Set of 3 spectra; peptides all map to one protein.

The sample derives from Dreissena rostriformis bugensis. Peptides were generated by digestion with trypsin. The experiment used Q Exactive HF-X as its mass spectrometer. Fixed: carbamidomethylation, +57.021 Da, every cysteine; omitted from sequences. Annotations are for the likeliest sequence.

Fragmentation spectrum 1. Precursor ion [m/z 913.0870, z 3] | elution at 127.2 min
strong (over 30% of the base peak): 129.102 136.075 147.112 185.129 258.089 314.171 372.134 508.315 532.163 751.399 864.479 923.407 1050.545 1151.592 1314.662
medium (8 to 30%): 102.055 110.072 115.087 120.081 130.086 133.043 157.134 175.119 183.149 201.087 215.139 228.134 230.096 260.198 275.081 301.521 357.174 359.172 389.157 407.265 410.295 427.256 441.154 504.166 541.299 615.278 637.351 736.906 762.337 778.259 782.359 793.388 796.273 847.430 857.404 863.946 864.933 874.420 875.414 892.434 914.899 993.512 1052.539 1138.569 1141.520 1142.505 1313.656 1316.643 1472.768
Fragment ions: 147.112: y1 +K, 260.198: y2 +L, 407.265: y3 +F, 508.315: y4 +T, 637.351: y5 +E, 751.399: y6 +N, 864.479: y7 +L, 993.512: y8 +E, 1050.545: y9 +G, 1151.592: y10 +T, 1314.662: y11 +Y, 923.407: y15++, 185.129: b2 +LA, 314.171: b3 +E, 427.256: b4 +L, 541.299: b5 +N, 892.434: b8 +SYT, 129.102: y1-H2O, 130.086: y1-NH3, 914.899: y15-NH3++, 874.420: b8-H2O, 875.414: b8-NH3, 157.134: a2, 201.087: int(AE), 228.134: int(LN), 230.096: int(PC-CO), 258.089: int(PC), 275.081: int(CN), 357.174: int(ELN), 372.134: int(PCN), 532.163: int(PCNC), 796.273: int(PCNCYT), 102.055: Imm-E, 120.081: Imm-F, 133.043: Imm-C(cam), 136.075: Imm-Y
Plausible peptides:
#1 LAELNSYTPCNCYTGELNETFLK (firm)

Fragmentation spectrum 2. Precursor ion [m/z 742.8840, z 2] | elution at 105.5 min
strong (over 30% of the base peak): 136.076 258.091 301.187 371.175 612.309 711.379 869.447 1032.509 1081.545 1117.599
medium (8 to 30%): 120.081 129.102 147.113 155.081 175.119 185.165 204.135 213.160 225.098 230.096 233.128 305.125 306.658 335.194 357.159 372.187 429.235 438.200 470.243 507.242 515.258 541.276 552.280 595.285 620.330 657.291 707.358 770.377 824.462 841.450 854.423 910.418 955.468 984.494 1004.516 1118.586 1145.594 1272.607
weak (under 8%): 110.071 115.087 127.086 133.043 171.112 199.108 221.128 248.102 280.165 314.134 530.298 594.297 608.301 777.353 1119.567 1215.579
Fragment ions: 147.113: y1 +K, 335.194: y3 +TS, 507.242: y5 +GD, 620.330: y6 +I, 707.358: y7 +S, 854.423: y8 +F, 955.468: y9 +T, 1215.579: y11 +PY, 608.301: y11++, 1272.607: y12 +G, 213.160: b2 +VL, 530.298: b5 +GPY, 129.102: y1-H2O, 185.165: a2, 120.081: Imm-F, 136.076: Imm-Y
Plausible peptides:
#1 VLGPYTFSIGDTSK (firm)

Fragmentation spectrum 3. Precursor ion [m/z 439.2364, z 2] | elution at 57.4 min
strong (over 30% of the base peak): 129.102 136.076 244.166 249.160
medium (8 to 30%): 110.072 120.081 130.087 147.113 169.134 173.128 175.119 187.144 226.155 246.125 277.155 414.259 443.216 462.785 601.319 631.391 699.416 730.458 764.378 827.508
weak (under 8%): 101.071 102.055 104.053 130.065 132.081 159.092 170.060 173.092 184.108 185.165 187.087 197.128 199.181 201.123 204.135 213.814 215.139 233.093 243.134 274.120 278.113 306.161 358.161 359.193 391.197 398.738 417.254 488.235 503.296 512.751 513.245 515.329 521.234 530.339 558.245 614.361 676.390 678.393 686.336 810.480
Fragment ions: 147.113: y1 +K, 244.166: y2 +P, 359.193: y3 +D, 488.235: y4 +E, 601.319: y5 +L, 764.378: y6 +Y, 277.155: b2 +LY, 129.102: y1-H2O, 130.087: y1-NH3, 226.155: y2-H2O, 249.160: a2, 215.139: int(LE-CO), 243.134: int(LE), 358.161: int(LED), 102.055: Imm-E, 136.076: Imm-Y
Plausible peptides:
#1 LYLEDPK (firm)
Probably co-isolated: IYNPPVTLNRK, charge 3, m/z 438.92; its peaks: 391.197: b3, 417.254: y3, 530.339: y4, 631.391: y5, 730.458: y6, 827.508: y7

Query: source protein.
E1 ubiquitin-activating enzyme (DPMN_121144, A0A9D4JP70, Dreissena polymorpha).

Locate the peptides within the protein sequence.
LAELNSYTPCNCYTGELNETFLK (128-150), VLGPYTFSIGDTSK (262-275), LYLEDPK (657-663).

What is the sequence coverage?
44 of 1047 amino acid residues (4%).